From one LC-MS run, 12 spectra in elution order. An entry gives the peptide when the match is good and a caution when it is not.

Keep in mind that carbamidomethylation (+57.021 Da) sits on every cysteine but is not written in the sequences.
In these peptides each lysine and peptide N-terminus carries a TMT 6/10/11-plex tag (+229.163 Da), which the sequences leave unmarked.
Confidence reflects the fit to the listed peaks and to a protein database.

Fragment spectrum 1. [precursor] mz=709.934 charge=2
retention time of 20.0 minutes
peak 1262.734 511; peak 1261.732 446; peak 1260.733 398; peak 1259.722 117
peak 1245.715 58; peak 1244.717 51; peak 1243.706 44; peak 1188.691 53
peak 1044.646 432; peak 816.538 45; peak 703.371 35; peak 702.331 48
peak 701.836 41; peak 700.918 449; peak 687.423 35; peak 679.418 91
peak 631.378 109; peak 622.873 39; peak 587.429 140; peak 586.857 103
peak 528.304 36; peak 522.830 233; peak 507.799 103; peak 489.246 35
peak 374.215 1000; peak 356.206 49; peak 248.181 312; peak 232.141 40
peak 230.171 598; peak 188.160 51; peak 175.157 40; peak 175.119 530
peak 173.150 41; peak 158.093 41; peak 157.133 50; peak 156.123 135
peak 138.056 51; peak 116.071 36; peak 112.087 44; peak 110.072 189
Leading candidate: KQTIDQAR selected as M+1
Assignment confidence: very high, 99%
Interpreted peaks: imm(R-NH3) 112.087 | y1-NH3 158.093 | y1 175.119 | intact tag 230.171 | y3-H2O 356.206 | y3 374.215 | y4 489.246 | b5²⁺ 522.830 | b6²⁺ 586.857 | b1 587.429 | precursor-NH3²⁺ 700.918 | y6 703.371 | b3 816.538 | b5 1044.646

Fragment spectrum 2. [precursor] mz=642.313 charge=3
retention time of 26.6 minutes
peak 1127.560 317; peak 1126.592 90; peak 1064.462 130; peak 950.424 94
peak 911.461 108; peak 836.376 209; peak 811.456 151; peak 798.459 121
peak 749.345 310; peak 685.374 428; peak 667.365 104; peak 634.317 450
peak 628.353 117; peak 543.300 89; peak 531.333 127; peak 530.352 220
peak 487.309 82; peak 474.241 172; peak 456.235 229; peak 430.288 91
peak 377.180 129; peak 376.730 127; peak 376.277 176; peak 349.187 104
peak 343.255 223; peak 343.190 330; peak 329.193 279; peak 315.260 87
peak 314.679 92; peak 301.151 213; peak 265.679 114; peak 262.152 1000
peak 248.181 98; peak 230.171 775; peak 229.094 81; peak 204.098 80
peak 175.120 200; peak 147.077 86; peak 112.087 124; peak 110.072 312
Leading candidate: ISM[Oxidation]NGINNSN[Deamidated]GTVDSR
Assignment confidence: very high, 99%
Interpreted peaks: imm(R-NH3) 112.087 | y1 175.120 | intact tag 230.171 | y2 262.152 | a1 315.260 | b1 343.255 | y3 377.180 | b2 430.288 | y6 634.317 | y7 749.345 | y8 836.376 | y9 950.424 | y10 1064.462

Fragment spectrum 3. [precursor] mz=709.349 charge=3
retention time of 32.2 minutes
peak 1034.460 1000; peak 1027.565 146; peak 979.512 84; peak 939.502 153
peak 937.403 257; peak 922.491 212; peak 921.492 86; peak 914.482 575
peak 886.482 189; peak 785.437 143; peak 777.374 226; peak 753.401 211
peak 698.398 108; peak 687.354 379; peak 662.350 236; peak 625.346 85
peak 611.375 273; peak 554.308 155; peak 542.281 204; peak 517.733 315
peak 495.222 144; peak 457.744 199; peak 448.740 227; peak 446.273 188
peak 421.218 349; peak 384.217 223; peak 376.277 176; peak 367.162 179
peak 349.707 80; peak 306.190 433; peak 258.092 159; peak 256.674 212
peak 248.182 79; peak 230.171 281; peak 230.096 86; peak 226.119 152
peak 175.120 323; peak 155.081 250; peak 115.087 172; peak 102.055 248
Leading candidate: VM[Oxidation]QASSELPCDSEATVR selected as M+1
Assignment confidence: moderate, 65%
Interpreted peaks: imm(E) 102.055 | y1 175.120 | intact tag 230.171 | y4 446.273 | y9²⁺ 517.733 | b4-CH4SO 611.375 | y6 662.350 | y7 777.374 | b6-CH4SO 785.437 | b7-CH4SO 914.482 | y8 937.403 | b8-CH4SO 1027.565 | y9 1034.460

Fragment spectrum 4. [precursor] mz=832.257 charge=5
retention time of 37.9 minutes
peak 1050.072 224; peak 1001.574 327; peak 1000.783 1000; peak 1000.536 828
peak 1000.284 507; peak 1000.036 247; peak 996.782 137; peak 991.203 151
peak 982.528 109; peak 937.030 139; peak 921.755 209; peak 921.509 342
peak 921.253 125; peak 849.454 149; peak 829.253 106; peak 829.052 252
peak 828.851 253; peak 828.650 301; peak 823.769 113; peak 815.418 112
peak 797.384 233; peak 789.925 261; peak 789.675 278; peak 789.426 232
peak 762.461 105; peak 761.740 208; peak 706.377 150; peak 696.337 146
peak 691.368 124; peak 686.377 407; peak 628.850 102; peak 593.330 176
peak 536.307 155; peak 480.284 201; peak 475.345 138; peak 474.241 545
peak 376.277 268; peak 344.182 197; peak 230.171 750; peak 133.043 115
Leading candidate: EDQKPEANEEAKPEANEEAKPAASAEVK selected as M+2
Assignment confidence: moderate, 80%
Other possibilities: EDQKPEAN[Deamidated]EEAKPEANEEAKPAASAEVK selected as M+1, very low, 5%
Interpreted peaks (top candidate): intact tag 230.171 | y1 376.277 | b2 474.241 | y2 475.345 | b4²⁺ 480.284 | b6²⁺ 593.330 | b7²⁺ 628.850 | b12³⁺ 686.377 | b14³⁺ 761.740 | y5 762.461 | y14²⁺ 937.030 | y8 1001.574 | y16²⁺ 1050.072

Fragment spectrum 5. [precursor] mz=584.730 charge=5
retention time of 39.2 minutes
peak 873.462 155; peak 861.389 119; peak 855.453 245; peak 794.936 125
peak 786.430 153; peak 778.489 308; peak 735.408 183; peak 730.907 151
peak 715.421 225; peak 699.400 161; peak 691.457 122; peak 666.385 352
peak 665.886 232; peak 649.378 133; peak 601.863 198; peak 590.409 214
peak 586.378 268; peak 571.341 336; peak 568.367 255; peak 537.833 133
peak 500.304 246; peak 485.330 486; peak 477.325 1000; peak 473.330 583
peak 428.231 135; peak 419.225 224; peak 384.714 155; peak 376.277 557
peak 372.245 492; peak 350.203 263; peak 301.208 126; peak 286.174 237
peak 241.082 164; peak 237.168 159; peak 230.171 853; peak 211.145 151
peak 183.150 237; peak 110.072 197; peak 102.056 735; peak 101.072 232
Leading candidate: AALTEEEKQEEQKDEPK selected as M+1
Assignment confidence: very high, 99%
Interpreted peaks: imm(Q) 101.072 | imm(E) 102.056 | intact tag 230.171 | y2²⁺ 237.168 | internal ALT 286.174 | b1 301.208 | b2 372.245 | y1 376.277 | y2 473.330 | b3 485.330 | y5²⁺ 537.833 | b4-H2O 568.367 | b4 586.378 | y6²⁺ 601.863 | y10³⁺ 649.378 | b8²⁺ 665.886 | y7²⁺ 666.385 | b5 715.421 | y8²⁺ 730.907 | y12³⁺ 735.408 | y9²⁺ 794.936

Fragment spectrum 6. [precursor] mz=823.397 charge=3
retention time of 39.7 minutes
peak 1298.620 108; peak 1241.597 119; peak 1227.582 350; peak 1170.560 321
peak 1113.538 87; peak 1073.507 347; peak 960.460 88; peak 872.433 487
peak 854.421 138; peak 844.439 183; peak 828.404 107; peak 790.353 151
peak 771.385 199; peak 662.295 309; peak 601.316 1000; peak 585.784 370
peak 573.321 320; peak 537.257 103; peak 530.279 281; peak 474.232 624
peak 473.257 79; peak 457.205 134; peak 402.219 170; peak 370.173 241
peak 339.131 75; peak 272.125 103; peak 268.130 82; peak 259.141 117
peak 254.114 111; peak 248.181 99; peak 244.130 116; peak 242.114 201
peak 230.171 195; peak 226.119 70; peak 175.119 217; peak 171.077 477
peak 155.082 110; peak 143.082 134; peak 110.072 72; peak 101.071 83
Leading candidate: GDAGAP[Oxidation]GTP[Oxidation]GAQGPP[Oxidation]GLQGMP[Oxidation]GER
Assignment confidence: moderate, 75%
Interpreted peaks: imm(Q) 101.071 | internal P[Oxidation]G-CO 143.082 | internal GP 155.082 | internal P[Oxidation]G 171.077 | y1 175.119 | intact tag 230.171 | internal GAP[Oxidation] 242.114 | internal P[Oxidation]GT-H2O 254.114 | internal GPP[Oxidation] 268.130 | internal P[Oxidation]GT 272.125 | internal P[Oxidation]GAQ 370.173 | b2 402.219 | y4-NH3 457.205 | b3 473.257 | y4 474.232 | b4 530.279 | y10²⁺ 537.257 | a5 573.321 | y11²⁺ 585.784 | b5 601.316 | y6 662.295 | b7 771.385 | y7 790.353 | a8 844.439 | b8-H2O 854.421 | b8 872.433 | y9 960.460 | y10 1073.507 | b11 1113.538 | y11 1170.560 | y12 1227.582 | b12 1241.597 | b13 1298.620

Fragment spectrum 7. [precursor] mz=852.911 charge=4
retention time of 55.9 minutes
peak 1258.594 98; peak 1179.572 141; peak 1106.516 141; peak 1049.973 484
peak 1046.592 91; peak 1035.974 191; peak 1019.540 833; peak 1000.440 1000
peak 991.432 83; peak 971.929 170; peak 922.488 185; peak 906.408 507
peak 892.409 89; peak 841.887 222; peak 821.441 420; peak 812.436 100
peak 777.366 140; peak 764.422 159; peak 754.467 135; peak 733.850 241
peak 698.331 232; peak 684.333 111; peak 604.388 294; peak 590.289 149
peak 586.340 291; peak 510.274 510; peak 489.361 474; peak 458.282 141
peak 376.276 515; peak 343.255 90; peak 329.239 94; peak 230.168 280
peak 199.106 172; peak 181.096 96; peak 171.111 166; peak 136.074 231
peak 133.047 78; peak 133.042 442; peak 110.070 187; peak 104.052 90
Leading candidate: VEQPEAGGCTHASEEM[Oxidation]GVLCPTGCDLK selected as M+2
Assignment confidence: high, 90%
Interpreted peaks: imm(M) 104.052 | imm(H) 110.070 | imm(C(cam)) 133.042 | internal PT-CO 171.111 | internal PT-H2O 181.096 | internal PT 199.106 | intact tag 230.168 | b1 329.239 | y1 376.276 | b2 458.282 | y2 489.361 | y7²⁺ 510.274 | b3 586.340 | y8²⁺ 590.289 | y3 604.388 | b11²⁺ 698.331 | b12²⁺ 733.850 | y4 764.422 | b13²⁺ 777.366 | b5 812.436 | y5 821.441 | b14²⁺ 841.887 | b15²⁺ 906.408 | y6 922.488 | y7 1019.540 | y8 1179.572 | b10 1258.594

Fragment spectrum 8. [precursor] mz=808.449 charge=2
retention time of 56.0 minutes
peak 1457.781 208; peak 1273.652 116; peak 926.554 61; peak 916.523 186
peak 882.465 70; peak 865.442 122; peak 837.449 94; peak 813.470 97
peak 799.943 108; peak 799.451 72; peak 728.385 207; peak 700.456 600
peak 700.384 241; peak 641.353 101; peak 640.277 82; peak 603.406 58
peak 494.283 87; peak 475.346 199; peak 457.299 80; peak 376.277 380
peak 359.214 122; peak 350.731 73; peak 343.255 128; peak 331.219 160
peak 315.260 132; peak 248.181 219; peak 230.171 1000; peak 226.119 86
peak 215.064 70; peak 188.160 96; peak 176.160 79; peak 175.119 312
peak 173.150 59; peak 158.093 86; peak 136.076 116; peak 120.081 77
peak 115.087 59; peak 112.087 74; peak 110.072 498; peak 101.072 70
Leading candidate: LNQDILTAAQGSR
Assignment confidence: high, 90%
Interpreted peaks: imm(Q) 101.072 | imm(R-NH3) 112.087 | y1-NH3 158.093 | y1 175.119 | intact tag 230.171 | a1 315.260 | b1 343.255 | b2 457.299 | b4 700.384 | precursor-H2O²⁺ 799.451 | precursor-NH3²⁺ 799.943 | b5 813.470 | y9 916.523 | b6 926.554 | y12 1273.652

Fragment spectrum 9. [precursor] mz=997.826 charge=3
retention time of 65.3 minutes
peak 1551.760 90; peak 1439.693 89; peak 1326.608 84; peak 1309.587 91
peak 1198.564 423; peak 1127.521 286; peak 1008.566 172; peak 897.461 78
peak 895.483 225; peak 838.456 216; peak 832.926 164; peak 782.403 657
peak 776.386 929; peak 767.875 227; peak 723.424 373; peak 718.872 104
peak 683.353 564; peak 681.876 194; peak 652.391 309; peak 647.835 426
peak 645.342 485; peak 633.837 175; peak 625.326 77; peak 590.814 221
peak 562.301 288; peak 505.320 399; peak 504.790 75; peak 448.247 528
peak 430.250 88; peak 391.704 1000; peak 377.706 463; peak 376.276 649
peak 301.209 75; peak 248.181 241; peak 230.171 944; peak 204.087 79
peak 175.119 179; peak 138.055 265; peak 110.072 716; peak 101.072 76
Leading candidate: AENTHILDGNAADLQAECDAFEK selected as M+1
Assignment confidence: very high, 99%
Interpreted peaks: imm(Q) 101.072 | imm(H) 110.072 | intact tag 230.171 | b1 301.209 | y1 376.276 | b5²⁺ 391.704 | b2 430.250 | b6²⁺ 448.247 | b7²⁺ 504.790 | y2 505.320 | b8²⁺ 562.301 | b9²⁺ 590.814 | b4 645.342 | b10²⁺ 647.835 | y3 652.391 | b11²⁺ 683.353 | b12²⁺ 718.872 | y4 723.424 | b13-NH3²⁺ 767.875 | b13²⁺ 776.386 | b5 782.403 | b14²⁺ 832.926 | y5 838.456 | b6 895.483 | b7 1008.566 | y7 1127.521 | y8 1198.564 | y9-NH3 1309.587 | y9 1326.608 | y10 1439.693 | b13 1551.760

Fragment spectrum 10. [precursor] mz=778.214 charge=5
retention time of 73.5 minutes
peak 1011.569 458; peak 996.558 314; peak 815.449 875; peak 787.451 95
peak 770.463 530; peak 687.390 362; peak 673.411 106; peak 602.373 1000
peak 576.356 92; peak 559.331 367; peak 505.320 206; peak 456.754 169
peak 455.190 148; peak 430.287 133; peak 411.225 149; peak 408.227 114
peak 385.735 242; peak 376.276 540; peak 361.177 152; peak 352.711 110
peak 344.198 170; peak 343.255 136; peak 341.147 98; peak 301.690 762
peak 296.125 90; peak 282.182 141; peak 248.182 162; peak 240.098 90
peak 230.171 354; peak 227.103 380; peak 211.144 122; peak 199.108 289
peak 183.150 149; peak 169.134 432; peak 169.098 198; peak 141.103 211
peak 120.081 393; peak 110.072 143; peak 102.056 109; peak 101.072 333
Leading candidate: ISEQQPVPENNPESLALQTPLAESSPEPAPEK selected as M+2
Assignment confidence: high, 85%
Interpreted peaks: imm(Q) 101.072 | imm(E) 102.056 | internal PA-CO 141.103 | internal PA 169.098 | internal PL-CO 183.150 | internal TP 199.108 | internal PL 211.144 | internal PE 227.103 | intact tag 230.171 | internal PLA 282.182 | y3²⁺ 301.690 | internal PEN 341.147 | b1 343.255 | y1 376.276 | y5²⁺ 385.735 | internal PLAE 411.225 | b2 430.287 | internal PENN 455.190 | y2 505.320 | b3 559.331 | y3 602.373 | y4 673.411 | b4 687.390 | y5 770.463 | a5 787.451 | b5 815.449 | y7 996.558 | b7 1011.569

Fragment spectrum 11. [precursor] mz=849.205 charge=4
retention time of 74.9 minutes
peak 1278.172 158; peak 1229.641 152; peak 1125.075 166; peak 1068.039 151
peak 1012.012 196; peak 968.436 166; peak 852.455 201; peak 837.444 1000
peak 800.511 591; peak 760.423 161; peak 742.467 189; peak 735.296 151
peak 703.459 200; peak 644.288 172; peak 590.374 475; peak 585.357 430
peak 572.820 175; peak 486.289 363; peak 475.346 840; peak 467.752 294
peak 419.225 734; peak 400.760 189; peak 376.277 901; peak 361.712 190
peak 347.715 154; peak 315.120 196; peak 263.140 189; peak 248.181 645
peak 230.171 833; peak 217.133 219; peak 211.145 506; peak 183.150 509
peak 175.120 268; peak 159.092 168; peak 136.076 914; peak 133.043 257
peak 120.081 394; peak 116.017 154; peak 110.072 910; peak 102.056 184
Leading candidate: QQVHDPPLIFDLERDEAEETPLDVK selected as M+2
Assignment confidence: very high, 99%
Interpreted peaks: imm(E) 102.056 | imm(H) 110.072 | imm(F) 120.081 | internal PL-CO 183.150 | internal PL 211.145 | intact tag 230.171 | b4²⁺ 361.712 | y1 376.277 | y5²⁺ 400.760 | b5²⁺ 419.225 | b6²⁺ 467.752 | y2 475.346 | b2 486.289 | b8²⁺ 572.820 | b3 585.357 | y3 590.374 | y4 703.459 | y5 800.511 | b5 837.444 | y20³⁺ 852.455 | y16²⁺ 1068.039 | y20²⁺ 1278.172

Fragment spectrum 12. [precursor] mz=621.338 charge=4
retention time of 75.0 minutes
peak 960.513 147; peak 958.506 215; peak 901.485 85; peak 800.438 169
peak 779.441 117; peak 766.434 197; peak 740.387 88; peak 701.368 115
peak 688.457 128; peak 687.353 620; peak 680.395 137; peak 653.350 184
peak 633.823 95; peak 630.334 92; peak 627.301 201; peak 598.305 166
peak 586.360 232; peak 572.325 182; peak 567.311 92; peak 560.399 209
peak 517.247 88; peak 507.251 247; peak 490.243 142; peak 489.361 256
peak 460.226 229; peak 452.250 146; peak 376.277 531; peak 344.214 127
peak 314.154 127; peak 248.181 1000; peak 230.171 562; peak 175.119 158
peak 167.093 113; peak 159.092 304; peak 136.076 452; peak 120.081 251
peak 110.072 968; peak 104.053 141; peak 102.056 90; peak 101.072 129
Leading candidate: HEALMSDLSAYGSSIQALK selected as M+3
Assignment confidence: high, 90%
Interpreted peaks: imm(Q) 101.072 | imm(E) 102.056 | imm(M) 104.053 | imm(H) 110.072 | imm(Y) 136.076 | intact tag 230.171 | y1 376.277 | y2 489.361 | b7²⁺ 507.251 | y3 560.399 | b3 567.311 | b9-H2O²⁺ 598.305 | b10-H2O²⁺ 633.823 | b4 680.395 | y4 688.457

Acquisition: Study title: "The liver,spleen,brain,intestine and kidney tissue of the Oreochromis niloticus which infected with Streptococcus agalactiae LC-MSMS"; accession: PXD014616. Species sampled: Oreochromis niloticus niloticus. Experimental condition: fraction: 5. The digesting enzyme was trypsin. Data were collected with HCD fragmentation on Q Exactive.